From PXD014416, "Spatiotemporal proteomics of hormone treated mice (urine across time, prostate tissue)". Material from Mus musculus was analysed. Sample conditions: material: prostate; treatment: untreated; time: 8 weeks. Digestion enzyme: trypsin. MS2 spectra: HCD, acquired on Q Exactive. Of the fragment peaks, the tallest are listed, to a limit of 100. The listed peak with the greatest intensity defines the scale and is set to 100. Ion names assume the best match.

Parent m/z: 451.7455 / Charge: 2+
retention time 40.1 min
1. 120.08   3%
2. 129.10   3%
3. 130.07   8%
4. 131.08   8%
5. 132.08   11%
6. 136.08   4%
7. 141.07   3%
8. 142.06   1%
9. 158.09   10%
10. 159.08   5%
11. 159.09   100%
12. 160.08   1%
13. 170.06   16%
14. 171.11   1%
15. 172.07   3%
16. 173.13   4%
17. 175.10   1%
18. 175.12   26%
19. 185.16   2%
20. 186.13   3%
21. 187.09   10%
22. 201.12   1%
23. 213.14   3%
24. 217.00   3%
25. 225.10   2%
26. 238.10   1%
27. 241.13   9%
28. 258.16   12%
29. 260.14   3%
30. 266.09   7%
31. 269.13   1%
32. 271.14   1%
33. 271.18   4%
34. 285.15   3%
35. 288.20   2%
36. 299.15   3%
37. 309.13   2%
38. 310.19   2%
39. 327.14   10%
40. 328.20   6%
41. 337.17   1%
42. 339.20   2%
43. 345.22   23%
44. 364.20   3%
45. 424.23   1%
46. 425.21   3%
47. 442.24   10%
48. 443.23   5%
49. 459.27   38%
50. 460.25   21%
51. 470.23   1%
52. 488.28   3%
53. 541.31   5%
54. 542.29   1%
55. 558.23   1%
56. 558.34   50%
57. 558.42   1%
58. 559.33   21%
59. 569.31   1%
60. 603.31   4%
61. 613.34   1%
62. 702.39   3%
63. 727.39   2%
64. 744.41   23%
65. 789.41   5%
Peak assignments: 175.12: y1 +R; 288.20: y2 +L; 345.22: y3 +G; 459.27: y4 +N; 558.34: y5 +V; 744.41: y6 +W; 159.08: b2 +GT; 158.09: y1-NH3; 271.18: y2-NH3; 328.20: y3-NH3; 442.24: y4-NH3; 541.31: y5-NH3; 727.39: y6-NH3; 364.20: y6-NH3++; 141.07: b2-H2O; 327.14: b3-H2O; 131.08: a2; 443.23: prec-NH3++; 171.11: int. GL; 172.07: int. NG; 271.14: int. VNG; 285.15: int. NGL; 159.09: immonium W
Best candidate: GTWVNGLR, confident
Mods: none; Calculated mass: 901.4770 Da; Precursor error: -0.6 ppm; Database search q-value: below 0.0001; Protein's organism: Mus musculus; Order taken from the database: G1-T2